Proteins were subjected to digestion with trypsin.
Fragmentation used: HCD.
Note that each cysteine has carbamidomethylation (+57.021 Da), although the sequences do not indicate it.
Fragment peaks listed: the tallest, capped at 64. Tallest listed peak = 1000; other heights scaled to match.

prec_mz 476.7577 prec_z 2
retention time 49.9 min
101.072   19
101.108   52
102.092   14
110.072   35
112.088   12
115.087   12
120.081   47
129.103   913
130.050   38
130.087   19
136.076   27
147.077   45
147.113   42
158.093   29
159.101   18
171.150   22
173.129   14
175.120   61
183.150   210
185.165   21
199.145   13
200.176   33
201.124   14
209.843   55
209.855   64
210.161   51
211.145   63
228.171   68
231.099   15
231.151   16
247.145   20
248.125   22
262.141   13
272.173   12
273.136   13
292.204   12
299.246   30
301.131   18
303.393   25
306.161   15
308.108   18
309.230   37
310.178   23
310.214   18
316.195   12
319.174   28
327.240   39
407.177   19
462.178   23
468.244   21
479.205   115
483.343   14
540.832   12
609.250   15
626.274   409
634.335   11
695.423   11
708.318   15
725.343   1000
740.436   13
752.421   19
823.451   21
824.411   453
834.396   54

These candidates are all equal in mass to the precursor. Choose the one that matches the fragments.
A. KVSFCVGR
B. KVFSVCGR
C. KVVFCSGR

C, peptide KVVFCSGR. The b and y ion matches total 4 for A, 4 for B and 9 for C.

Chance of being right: 0.99
What each peak is: 175.120 (y1) | 319.174 (y3) | 479.205 (y4) | 626.274 (y5) | 725.343 (y6) | 824.411 (y7) | 228.171 (b2) | 327.240 (b3) | 634.335 (b5) | 158.093 (y1-NH3) | 462.178 (y4-NH3) | 231.099 (y4-H2O²⁺) | 609.250 (y5-NH3) | 708.318 (y6-NH3) | 210.161 (b2-H2O) | 211.145 (b2-NH3) | 309.230 (b3-H2O) | 310.214 (b3-NH3) | 101.108 (a1) | 200.176 (a2) | 299.246 (a3) | 468.244 (precursor-NH3²⁺) | 171.150 (int(VV-CO)) | 199.145 (int(VV)) | 247.145 (int(VF)) | 308.108 (int(FC)) | 407.177 (int(VFC)) | 112.088 (imm(R-NH3)) | 120.081 (imm(F))